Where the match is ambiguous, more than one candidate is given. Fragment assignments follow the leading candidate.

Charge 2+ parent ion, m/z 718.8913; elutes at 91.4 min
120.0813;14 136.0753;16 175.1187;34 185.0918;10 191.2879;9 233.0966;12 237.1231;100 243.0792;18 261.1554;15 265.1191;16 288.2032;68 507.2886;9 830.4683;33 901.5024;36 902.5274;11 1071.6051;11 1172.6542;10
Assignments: 136.0753 -> immonium Y, 175.1187 -> y1, 237.1231 -> a2, 265.1191 -> b2, 288.2032 -> y2, 830.4683 -> y7, 901.5024 -> y8, 1071.6051 -> y10, 1172.6542 -> y11
Best hit: TYTGLASQLVDLR 0.99
PTMs: none
Calculated mass: 1435.7671 Da
Mass error: +0.7 ppm
Neutral mass: 1435.768 Da
Residues whose order the peaks leave open: T1-Y2, G4-L5, S7-D11

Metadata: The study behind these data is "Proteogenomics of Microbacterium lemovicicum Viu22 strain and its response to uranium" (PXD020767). The origin of the sample is Microbacterium sp. LEw-1055. Sample details: strain: Viu22. The protease here was trypsin. The mass spectrometer used for acquisition was Q Exactive HF.